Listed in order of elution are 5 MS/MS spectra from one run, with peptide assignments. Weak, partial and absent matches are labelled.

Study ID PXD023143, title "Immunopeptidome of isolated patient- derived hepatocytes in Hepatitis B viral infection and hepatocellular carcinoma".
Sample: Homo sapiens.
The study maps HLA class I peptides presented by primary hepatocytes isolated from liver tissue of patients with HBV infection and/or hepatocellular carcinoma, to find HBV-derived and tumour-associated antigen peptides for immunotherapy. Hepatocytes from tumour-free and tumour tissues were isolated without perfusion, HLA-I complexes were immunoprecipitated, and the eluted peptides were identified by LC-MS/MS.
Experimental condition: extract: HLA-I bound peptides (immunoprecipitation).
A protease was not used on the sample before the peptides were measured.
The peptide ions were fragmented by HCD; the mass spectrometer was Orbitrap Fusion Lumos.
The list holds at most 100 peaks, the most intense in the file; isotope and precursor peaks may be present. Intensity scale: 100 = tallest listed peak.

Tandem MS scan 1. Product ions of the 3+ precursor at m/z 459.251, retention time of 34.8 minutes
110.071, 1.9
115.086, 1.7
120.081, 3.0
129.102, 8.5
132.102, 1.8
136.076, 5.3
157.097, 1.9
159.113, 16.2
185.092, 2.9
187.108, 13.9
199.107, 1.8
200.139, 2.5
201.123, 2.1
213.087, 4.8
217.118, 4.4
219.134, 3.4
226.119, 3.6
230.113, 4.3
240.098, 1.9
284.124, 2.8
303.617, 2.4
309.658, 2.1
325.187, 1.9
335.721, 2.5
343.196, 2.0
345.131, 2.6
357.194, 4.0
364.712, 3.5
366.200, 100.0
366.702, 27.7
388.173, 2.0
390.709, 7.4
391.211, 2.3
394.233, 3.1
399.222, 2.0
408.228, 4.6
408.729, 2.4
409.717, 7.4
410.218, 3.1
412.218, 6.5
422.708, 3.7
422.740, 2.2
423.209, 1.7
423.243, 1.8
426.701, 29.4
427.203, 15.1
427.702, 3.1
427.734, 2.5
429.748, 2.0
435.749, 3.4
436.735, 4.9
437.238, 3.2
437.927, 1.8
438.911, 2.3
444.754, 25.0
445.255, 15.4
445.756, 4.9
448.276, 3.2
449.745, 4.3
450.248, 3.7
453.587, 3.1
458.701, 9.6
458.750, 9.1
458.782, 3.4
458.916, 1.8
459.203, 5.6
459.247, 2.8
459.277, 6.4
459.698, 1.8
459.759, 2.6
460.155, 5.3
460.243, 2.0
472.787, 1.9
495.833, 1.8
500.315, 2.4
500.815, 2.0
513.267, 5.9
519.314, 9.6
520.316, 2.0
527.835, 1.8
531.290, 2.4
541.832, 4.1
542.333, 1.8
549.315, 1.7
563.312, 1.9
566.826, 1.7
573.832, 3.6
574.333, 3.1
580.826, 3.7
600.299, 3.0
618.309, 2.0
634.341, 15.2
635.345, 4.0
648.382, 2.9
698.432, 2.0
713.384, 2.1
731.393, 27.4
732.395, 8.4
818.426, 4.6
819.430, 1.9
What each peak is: no assignments
Best match: none found
Neutral mass: 1374.731 Da
Part of the spectrum fits: VSPDAKTSL, 2+, precursor 459.25. Ions: y(1) 132.102, b(2) 187.108, y(2) 219.134, y(4) 448.276, y(5) 519.314, y(6) 634.341, y(7) 731.393, y(8) 818.426

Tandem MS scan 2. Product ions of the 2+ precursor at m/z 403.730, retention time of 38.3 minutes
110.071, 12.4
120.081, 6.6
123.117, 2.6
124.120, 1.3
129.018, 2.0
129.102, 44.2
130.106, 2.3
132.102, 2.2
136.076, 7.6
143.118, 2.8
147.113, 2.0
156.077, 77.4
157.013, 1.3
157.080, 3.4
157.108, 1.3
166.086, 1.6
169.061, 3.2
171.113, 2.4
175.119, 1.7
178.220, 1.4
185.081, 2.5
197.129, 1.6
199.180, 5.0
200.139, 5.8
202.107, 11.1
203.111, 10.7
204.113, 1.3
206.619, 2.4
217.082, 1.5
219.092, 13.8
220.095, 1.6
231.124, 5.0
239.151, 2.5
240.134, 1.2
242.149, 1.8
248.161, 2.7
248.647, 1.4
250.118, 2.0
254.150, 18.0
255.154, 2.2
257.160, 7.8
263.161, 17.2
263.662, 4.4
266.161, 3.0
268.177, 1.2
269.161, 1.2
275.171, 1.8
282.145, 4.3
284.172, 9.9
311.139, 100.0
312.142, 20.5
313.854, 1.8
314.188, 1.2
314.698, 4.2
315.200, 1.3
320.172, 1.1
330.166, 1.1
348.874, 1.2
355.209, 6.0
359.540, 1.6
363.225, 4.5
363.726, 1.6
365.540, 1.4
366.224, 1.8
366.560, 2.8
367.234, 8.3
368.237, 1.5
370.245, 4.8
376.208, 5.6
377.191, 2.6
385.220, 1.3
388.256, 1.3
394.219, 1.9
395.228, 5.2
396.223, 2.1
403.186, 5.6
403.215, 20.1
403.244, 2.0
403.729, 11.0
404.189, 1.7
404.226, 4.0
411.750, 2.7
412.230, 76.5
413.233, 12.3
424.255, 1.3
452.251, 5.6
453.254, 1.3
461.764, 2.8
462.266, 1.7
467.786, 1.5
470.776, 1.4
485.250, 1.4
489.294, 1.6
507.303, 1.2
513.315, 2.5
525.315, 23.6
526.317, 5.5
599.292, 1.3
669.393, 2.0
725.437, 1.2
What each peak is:
y(1) +H	156.077
y(2) +K	284.172
y(3) +A	355.209
y(4) +G	412.230
y(4) 2+	206.619
y(5) +I	525.315
y(5) 2+	263.161
b(2) +(pyro)-QG	169.061
b(3) +I	282.145
b(4) +I	395.228
b(5) +G	452.251
y(2)-H2O	266.161
y(4)-H2O	394.219
a(3)	254.150
a(4)	367.234
a(5)	424.255
prec 2+	403.729
int. GI-CO	143.118
int. GI	171.113
int. AK	200.139
int. IGA	242.149
int. GAK	257.160
int. IGAK	370.245
H immonium	110.071
y(1) isotope	157.080
a(3) isotope	255.154
y(5) 2+ isotope	263.662
a(4) isotope	368.237
y(4) isotope	413.233
b(5) isotope	453.254
y(5) isotope	526.317
Best match: (pyro)-QGIIGAKH - 0.95
Explained intensity: 49%
Protein match: Stomatin (STOM, P27105)
Neutral mass: 805.445 Da
Order not shown by the fragments: Q1-G2

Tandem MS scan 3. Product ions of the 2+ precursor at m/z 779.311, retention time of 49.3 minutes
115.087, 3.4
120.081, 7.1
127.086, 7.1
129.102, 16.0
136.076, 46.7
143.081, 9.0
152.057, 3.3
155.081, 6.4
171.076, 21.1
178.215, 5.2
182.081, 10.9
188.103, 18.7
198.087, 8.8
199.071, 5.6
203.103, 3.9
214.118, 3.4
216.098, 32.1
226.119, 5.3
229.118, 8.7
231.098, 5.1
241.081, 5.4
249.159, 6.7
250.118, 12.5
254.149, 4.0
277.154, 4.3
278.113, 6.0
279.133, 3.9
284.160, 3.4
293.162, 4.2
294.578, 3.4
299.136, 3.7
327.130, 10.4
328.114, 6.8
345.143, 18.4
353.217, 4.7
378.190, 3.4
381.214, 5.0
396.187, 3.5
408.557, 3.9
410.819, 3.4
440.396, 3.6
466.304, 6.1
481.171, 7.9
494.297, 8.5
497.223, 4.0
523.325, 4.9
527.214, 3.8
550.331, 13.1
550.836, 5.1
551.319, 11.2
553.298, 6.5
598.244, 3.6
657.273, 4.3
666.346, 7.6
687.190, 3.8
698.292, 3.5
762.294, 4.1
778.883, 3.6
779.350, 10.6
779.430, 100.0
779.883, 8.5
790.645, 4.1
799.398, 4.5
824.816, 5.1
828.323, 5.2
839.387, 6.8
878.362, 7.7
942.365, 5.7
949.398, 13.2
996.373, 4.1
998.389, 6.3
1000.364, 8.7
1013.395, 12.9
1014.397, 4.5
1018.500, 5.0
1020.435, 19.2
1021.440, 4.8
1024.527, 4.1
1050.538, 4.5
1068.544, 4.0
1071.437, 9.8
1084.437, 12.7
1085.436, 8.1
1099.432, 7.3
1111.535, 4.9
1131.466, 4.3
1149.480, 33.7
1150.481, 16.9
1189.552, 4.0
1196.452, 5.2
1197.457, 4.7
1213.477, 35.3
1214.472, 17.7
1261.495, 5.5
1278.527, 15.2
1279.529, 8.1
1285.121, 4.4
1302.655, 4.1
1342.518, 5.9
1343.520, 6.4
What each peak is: no assignments
Best match: unassigned
Neutral mass: 1556.607 Da

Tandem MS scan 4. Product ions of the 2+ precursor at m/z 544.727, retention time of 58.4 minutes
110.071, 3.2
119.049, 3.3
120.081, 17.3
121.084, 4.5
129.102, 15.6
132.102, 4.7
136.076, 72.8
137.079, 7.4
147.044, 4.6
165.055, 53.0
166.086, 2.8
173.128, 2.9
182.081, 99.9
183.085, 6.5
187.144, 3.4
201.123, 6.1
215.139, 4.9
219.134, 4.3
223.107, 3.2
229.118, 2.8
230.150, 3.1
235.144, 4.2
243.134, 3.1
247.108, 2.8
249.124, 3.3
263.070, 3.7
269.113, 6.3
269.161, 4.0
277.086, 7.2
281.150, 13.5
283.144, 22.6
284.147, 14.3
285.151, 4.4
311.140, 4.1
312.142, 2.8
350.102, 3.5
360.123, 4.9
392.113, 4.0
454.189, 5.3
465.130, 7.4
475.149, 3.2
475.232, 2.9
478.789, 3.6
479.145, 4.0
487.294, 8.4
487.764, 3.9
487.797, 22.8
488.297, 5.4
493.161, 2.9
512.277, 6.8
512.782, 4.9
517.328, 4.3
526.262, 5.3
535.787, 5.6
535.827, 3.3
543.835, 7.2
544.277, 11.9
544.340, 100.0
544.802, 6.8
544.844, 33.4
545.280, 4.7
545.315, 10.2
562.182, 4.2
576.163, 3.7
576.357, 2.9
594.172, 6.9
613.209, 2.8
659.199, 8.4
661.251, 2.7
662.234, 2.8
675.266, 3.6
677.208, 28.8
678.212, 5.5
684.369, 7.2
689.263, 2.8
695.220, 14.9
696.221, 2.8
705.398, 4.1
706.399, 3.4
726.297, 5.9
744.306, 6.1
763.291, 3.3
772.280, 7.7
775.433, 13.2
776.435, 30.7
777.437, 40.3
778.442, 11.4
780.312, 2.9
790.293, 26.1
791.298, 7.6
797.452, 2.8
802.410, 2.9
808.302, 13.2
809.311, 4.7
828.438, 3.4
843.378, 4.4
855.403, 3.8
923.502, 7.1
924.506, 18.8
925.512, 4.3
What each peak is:
y(1) +Y	182.081
y(2) +V	281.150
b(4)	465.130
b(7) +IET	808.302
b(7)-CH4SO	744.306
b(7)-H2O	790.293
b(8)-CH4SO	843.378
a(7)	780.312
Y immonium	136.076
Y immonium isotope	137.079
y(1) isotope	183.085
b(7)-H2O isotope	791.298
b(7) isotope	809.311
Best match: SDDM(ox)IETVY - 0.60 / other - 0.40
Neutral mass: 1087.439 Da

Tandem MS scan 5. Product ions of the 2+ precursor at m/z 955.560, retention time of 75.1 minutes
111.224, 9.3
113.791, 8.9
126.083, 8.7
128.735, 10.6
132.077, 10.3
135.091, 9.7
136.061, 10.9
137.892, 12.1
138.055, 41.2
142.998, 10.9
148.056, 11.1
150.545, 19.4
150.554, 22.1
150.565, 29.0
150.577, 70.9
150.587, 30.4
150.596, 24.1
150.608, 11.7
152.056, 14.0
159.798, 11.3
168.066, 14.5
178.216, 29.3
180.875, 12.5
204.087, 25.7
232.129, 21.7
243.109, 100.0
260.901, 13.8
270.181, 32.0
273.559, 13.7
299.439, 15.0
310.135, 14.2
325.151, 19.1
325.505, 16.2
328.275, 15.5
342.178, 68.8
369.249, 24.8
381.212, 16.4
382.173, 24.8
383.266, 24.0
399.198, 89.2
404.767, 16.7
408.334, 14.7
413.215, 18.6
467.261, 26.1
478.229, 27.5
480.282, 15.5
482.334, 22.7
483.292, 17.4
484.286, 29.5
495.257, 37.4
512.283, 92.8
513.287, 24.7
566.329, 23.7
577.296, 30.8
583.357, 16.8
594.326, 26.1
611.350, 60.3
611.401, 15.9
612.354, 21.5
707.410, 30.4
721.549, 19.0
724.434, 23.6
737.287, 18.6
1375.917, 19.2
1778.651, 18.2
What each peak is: no assignments
Best match: no reliable match
Neutral mass: 1909.105 Da
Part of the spectrum fits: NQVGIVLNV, 1+, precursor 955.56. Ions: y(2) 232.129, b(2) 243.109, b(3) 342.178, b(4) 399.198, b(5) 512.283, b(6) 611.350, b(7) 724.434